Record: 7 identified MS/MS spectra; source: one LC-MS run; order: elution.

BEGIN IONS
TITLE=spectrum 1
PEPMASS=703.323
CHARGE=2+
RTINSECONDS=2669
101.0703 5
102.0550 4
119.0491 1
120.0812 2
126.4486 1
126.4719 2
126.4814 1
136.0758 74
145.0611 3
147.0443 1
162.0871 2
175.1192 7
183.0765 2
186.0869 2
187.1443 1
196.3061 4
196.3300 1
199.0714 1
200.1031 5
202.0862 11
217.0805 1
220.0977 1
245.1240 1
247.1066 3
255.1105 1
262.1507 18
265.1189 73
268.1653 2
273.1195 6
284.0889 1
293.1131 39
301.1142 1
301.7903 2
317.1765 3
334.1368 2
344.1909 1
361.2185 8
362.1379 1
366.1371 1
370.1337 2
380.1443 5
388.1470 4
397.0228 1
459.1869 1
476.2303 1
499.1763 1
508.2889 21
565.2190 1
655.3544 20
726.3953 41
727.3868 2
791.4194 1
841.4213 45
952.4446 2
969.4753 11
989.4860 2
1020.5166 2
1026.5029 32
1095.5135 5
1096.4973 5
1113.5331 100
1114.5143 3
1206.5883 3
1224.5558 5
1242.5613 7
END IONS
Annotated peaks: 175.12: y1 +R, 262.15: y2 +S, 361.22: y3 +V, 508.29: y4 +F, 655.35: y5 +F, 726.40: y6 +A, 841.42: y7 +D, 969.48: y8 +Q, 1026.50: y9 +G, 1113.53: y10 +S, 1242.56: y11 +E, 293.11: b2 +YE, 380.14: b3 +S, 565.22: b5 +GQ, 245.12: y2-17, 344.19: y3-17, 952.44: y8-17, 476.23: y8-18(2+), 1095.51: y10-18, 1096.50: y10-17, 1224.56: y11-18, 362.14: b3-18, 265.12: a2, 145.06: int SG, 186.09: int GQ, 199.07: int ES-18, 217.08: int ES, 255.11: int SGQ-18, 273.12: int SGQ, 301.11: int GQD, 334.14: int DAF, 388.15: int SGQD, 101.07: imm. Q, 102.06: imm. E, 120.08: imm. F, 136.08: imm. Y
Leading candidate: YESGQDAFFVSR (confidence 0.99)
PTMs: none; Molecular formula: C63H88N16O21; Matched intensity: 90%; From protein: Protein phosphatase (SMACR_00235, A0A8S9A4R3)

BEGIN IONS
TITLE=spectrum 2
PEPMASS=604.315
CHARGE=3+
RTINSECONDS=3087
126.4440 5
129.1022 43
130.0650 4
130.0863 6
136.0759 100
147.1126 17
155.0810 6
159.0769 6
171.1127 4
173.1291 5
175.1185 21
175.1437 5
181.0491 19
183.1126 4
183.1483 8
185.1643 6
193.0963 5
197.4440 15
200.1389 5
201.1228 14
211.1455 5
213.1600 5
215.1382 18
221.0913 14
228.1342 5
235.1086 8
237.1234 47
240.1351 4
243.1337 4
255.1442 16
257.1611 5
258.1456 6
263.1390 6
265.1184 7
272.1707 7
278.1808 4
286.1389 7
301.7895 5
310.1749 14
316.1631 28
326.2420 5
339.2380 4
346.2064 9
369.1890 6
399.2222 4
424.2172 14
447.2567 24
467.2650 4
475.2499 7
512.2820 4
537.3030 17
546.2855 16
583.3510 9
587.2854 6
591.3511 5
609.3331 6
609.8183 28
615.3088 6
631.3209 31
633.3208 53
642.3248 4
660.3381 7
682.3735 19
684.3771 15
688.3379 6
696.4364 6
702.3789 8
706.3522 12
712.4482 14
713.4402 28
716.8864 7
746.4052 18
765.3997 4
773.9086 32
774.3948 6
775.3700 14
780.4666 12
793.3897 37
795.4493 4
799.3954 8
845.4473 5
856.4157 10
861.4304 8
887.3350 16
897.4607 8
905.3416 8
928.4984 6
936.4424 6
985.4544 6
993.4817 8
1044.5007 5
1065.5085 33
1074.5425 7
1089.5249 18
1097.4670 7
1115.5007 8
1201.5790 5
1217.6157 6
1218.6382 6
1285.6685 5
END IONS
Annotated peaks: 147.11: y1 +K, 346.21: y3 +AQ, 475.25: y4 +E, 546.29: y5 +A, 633.32: y6 +S, 746.41: y7 +I, 861.43: y8 +D, 1089.52: y10 +DL, 1217.62: y11 +K, 609.33: y11(2+), 221.09: b2 +YG, 1065.51: b9, 129.10: y1-18, 130.09: y1-17, 257.16: y2-18, 258.15: y2-17, 615.31: y6-18, 660.34: b12-17(2+), 193.10: a2, 339.24: int PLK, 682.37: int PLKDLD, 136.08: imm. Y
Leading candidate: YGYPLKDLDISAEAQK (confidence 0.99)
PTMs: none; Molecular formula: C82H127N19O27; Matched intensity: 34%; From protein: Ubiquitin thioesterase OTU (SMACR_03531, A0A8S9A5C9)

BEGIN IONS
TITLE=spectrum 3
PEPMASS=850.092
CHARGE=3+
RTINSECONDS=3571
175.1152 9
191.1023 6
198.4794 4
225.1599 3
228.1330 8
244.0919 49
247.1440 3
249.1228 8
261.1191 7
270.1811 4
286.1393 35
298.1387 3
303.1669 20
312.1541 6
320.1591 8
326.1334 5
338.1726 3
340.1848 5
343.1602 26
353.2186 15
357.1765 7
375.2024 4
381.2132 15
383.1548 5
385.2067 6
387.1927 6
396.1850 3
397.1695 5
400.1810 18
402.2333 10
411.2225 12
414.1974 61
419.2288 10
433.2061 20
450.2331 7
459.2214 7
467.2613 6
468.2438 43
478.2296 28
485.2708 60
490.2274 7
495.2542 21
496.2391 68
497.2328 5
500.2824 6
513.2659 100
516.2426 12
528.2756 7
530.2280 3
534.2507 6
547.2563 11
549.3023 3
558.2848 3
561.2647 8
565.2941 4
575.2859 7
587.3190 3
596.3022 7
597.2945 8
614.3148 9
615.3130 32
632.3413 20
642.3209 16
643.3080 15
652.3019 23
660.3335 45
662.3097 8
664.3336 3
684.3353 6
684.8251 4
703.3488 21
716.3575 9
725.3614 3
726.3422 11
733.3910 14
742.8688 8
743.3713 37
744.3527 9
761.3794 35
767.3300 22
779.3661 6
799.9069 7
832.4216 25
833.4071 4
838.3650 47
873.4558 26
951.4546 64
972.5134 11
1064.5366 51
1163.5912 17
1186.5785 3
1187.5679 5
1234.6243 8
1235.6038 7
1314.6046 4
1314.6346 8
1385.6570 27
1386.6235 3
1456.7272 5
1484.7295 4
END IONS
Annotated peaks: 652.30: y5, 767.33: y6 +D, 838.37: y7 +A, 951.45: y8 +L, 1064.54: y9 +I, 1163.59: y10 +V, 1234.62: y11 +A, 1186.58: b11, 1314.63: b12 +Q, 1385.66: b13 +A, 1484.73: b14 +V, 742.87: b14(2+), 1187.57: b22(2+), 547.26: y4-18, 684.34: b13-18(2+), 684.83: b13-17(2+), 1456.73: a14
Leading candidate: GGTEEKREDALQAVILADSFQDR (confidence 0.90)
PTMs: none; Molecular formula: C107H174N32O40; Matched intensity: 20%; From protein: Mannose-1-phosphate guanyltransferase (SMACR_08304, A0A8S8ZQ17)

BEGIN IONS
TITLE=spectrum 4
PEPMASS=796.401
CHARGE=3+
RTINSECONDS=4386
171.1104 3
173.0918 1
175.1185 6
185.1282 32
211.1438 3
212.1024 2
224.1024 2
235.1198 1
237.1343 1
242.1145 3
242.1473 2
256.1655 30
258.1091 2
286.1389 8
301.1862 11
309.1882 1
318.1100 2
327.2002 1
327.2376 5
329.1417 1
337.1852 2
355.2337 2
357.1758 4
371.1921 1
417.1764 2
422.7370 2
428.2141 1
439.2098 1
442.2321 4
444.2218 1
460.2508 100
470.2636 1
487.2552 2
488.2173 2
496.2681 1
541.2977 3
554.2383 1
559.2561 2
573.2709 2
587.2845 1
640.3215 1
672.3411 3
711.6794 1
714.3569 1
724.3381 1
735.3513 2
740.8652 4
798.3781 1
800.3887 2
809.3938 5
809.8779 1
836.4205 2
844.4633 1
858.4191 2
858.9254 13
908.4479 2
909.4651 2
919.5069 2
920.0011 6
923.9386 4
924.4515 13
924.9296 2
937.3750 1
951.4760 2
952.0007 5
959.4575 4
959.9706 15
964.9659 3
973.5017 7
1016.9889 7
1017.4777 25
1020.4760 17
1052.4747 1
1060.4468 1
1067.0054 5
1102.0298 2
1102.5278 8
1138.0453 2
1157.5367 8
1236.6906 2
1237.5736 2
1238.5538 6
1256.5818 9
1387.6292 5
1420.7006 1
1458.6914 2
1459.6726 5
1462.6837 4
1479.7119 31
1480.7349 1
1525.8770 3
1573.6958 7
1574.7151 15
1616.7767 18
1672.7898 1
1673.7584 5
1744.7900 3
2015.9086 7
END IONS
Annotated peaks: 175.12: y1 +R, 460.25: y4 +PST, 844.46: y7 +LRD, 422.74: y7(2+), 973.50: y8 +E, 487.26: y8(2+), 1479.71: y12, 1616.78: y13 +H, 858.42: y14(2+) +V, 923.94: y15(2+) +M, 959.46: y16(2+) +A, 1016.99: y17(2+) +D, 1102.03: y19(2+) +AV, 185.13: b2 +LA, 256.17: b3 +A, 355.23: b4 +V, 470.26: b5 +D, 541.30: b6 +A, 672.34: b7 +M, 714.36: y6-17, 1462.68: y12-17, 800.39: y13-17(2+), 2015.91: y17-17, 327.24: a4, 171.11: int AV, 235.12: int HP, 237.13: int VH, 242.15: int AAV, 286.14: int AVD, 318.11: int DAM, 357.18: int AAVD, 417.18: int VDAM, 439.21: int AMVH
Leading candidate: LAAVDAMVHPFFDELRDPSTR (confidence 0.99)
PTMs: none; Molecular formula: C106H163N29O32S; Matched intensity: 53%; From protein: Protein kinase domain-containing protein (SMACR_04408, A0A8S8ZN98)

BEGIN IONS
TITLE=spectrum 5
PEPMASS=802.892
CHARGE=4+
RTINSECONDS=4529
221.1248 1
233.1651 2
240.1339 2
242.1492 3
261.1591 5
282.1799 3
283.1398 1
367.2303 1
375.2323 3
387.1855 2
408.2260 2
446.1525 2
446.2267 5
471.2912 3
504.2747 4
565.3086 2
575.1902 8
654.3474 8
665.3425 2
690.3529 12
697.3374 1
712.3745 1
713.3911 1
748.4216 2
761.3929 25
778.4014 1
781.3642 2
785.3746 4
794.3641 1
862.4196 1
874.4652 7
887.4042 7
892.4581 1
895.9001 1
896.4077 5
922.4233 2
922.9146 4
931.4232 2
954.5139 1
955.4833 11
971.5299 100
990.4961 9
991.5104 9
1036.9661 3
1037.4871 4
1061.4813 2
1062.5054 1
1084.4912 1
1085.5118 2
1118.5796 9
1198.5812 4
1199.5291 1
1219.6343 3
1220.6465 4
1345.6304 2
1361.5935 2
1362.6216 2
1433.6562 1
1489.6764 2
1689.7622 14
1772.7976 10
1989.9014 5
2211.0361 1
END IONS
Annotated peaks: 375.23: y3 +SLR, 504.27: y4 +E, 690.35: y5 +W, 761.39: y6 +A, 874.47: y7 +I, 971.53: y8 +P, 1118.58: y9 +F, 1219.63: y10 +T, 565.31: b5, 712.37: b6 +F, 1061.48: b9 +YDA, 1198.58: b10 +H, 1361.59: b11 +Y, 1489.68: b13 +AG, 1689.76: b15 +AE, 895.90: b16(2+) +T, 931.42: b17(2+) +A, 1989.90: b18 +Q, 954.51: y8-17, 665.34: y11-18(2+), 282.18: b3-18, 1772.80: b16-18, 887.40: b16-17(2+), 922.42: b17-18(2+), 922.91: b17-17(2+), 1036.97: b19-18(2+), 1037.49: b19-17(2+), 242.15: int IQ, 1220.65: y10 13C
Leading candidate: SVIQHFYDAHYAGAETAQTFPIAWESLR (confidence 0.99)
PTMs: none; Molecular formula: C148H210N38O43; Matched intensity: 71%; From protein: Alpha-glucuronidase (aguA, A0A8S9A860)

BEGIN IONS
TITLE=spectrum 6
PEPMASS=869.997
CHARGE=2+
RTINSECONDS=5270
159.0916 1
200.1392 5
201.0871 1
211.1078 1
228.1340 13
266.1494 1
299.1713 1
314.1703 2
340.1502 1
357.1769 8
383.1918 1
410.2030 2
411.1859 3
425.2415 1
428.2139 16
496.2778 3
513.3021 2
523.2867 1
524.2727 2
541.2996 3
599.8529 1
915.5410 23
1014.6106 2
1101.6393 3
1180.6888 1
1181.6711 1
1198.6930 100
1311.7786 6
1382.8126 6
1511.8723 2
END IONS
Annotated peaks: 915.54: y9, 1014.61: y10 +V, 1101.64: y11 +S, 1198.69: y12 +P, 599.85: y12(2+), 1311.78: y13 +L, 1382.81: y14 +A, 228.13: b2 +NL, 357.18: b3 +E, 428.21: b4 +A, 541.30: b5 +L, 1180.69: y12-18, 1181.67: y12-17, 211.11: b2-17, 340.15: b3-17, 410.20: b4-18, 411.19: b4-17, 523.29: b5-18, 524.27: b5-17, 200.14: a2, 513.30: a5, 201.09: int EA, 314.17: int LEA
Leading candidate: NLEALPSVPAGVVFGIR (confidence 0.90)
PTMs: none; Molecular formula: C80H131N21O22; Matched intensity: 95%; From protein: Ribosome assembly protein 1 (SMACR_00094, A0A8S8ZSA5)

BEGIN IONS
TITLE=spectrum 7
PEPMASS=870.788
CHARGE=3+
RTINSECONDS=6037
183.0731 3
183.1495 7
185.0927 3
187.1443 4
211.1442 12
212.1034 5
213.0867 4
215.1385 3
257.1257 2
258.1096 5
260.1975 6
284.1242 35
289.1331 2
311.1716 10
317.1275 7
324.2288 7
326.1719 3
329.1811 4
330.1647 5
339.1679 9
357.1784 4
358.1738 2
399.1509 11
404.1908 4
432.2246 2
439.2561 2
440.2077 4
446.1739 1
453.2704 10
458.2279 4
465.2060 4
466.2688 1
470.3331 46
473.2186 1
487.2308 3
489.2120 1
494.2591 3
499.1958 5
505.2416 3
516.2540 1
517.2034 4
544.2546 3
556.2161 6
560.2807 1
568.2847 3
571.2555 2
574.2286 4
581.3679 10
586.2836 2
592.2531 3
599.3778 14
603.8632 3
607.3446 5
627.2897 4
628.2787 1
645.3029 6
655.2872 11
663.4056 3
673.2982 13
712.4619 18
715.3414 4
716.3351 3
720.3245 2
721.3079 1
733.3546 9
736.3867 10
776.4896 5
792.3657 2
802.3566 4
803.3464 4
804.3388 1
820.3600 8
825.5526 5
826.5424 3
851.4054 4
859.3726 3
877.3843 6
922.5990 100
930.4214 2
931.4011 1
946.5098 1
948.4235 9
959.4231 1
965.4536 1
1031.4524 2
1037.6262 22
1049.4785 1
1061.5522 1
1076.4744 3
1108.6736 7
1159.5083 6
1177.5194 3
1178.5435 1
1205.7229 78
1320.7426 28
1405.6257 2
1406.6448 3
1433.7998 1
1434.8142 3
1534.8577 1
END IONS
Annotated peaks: 260.20: y2 +IK, 187.14: y3(2+) +L, 470.33: y4 +P, 599.38: y5 +E, 712.46: y6 +I, 825.55: y7 +L, 922.60: y8 +P, 1037.63: y9 +D, 1108.67: y10 +A, 1205.72: y11 +P, 1320.74: y12 +D, 1433.80: y13 +L, 1534.86: y14 +T, 258.11: b3 +EAG, 357.18: b4 +V, 517.20: b5 +C(cam), 574.23: b6 +G, 673.30: b7 +V, 820.36: b8 +F, 877.38: b9 +G, 948.42: b10 +A, 1076.47: b11 +Q, 1177.52: b12 +T, 1405.63: b14 +LD, 581.37: y5-18, 183.07: b2-18, 339.17: b4-18, 499.20: b5-18, 556.22: b6-18, 655.29: b7-18, 802.36: b8-18, 859.37: b9-18, 930.42: b10-18, 1159.51: b12-18, 329.18: a4, 489.21: a5, 645.30: a7, 183.15: int PL-28, 185.09: int DP-28, 211.14: int PL, 213.09: int DP, 215.14: int TL, 257.13: int GAQ, 284.12: int DPA, 317.13: int GVC(cam), 324.23: int PLI, 326.17: int LDP, 330.16: int TLD, 358.17: int GAQT, 399.15: int DPAD, 404.19: int FGAQ, 439.26: int DPLI, 453.27: int PLIE, 458.23: int QTLD, 494.26: int PADPL, 607.34: int PADPLI, 663.41: int PLIEPL
Leading candidate: EAGVC(cam)GVFGAQTLDPADPLIEPLIK (confidence 0.99)
PTMs: carbamidomethylation on C5; Molecular formula: C117H188N28O37S; Matched intensity: 83%; From protein: Beta-lactamase-related domain-containing protein (SMACR_00017, A0A8S8ZJY4)

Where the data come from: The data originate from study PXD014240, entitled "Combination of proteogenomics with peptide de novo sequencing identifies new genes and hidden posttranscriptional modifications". The sample is from Sordaria macrospora. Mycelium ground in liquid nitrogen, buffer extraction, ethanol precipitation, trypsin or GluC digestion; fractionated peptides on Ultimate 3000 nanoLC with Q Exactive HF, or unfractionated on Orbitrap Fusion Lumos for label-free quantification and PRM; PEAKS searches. Sample details: strain: R19027 (wild type); genotype: wild type; genome: PRJNA391581; material: mycelium; time: 7 days; medium: BMM liquid medium; method: trypsin digestion, pH 8. The protease used was trypsin.